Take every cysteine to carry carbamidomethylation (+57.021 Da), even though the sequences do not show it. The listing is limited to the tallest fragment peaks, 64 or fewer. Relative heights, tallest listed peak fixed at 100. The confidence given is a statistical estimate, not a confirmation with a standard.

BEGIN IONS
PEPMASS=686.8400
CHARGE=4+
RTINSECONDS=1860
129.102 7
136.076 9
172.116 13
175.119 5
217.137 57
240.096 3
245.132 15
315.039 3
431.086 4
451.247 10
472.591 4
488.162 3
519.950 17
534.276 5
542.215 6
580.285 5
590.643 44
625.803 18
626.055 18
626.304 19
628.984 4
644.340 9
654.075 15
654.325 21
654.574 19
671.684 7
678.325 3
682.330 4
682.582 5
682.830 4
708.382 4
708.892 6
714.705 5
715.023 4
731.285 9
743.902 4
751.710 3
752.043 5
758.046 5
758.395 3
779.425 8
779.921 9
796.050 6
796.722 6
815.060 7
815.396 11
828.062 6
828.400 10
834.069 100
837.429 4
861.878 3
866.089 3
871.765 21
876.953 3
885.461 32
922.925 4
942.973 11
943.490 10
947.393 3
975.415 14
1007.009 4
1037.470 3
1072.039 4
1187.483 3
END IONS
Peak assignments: 175.119 y1 +R, 451.247 y7 2+, 580.285 y9 2+ +EE, 644.340 y10 2+ +K, 708.382 y11 2+ +K, 472.591 y11 3+, 743.902 y12 2+ +A, 779.425 y13 2+ +A, 519.950 y13 3+, 885.461 y15 2+ +PD, 590.643 y15 3+, 942.973 y16 2+ +D, 628.984 y16 3+, 1007.009 y17 2+ +K, 671.684 y17 3+, 714.705 y18 3+ +E, 796.050 y20 3+ +DE, 815.060 y21 3+ +G, 834.069 y22 3+ +G, 625.803 y22 4+, 871.765 y23 3+ +L, 654.075 y23 4+, 245.132 b2 +ML, 975.415 b9, 1187.483 b11 +PD, 876.953 y15-NH3 2+, 217.137 a2, 682.330 parent-H2O 4+, 682.582 parent-NH3 4+, 626.055 y22 4+ iso1, 626.304 y22 4+ iso2, 654.325 y23 4+ iso1, 654.574 y23 4+ iso2, 682.830 parent-NH3 4+ iso1, 779.921 y13 2+ iso1, 815.396 y21 3+ iso1
Top candidate: MLGGDEEKDPDAAKKEEERQEALR
Match confidence: fairly confident, 90%
PTMs: none; Molecular formula: C112H186N34O44S; Calculated monoisotopic mass: 2743.3083 Da; Precursor error: +8.2 ppm; Intensity explained: 78%; Bonds covered: 15 of 23; Protein: Complexin-1 (CPLX1, O14810); Organism: Homo sapiens; Observed mass: 2743.331 Da

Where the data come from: The sample was taken from Homo sapiens. Enzyme: trypsin. Fragmentation method: HCD.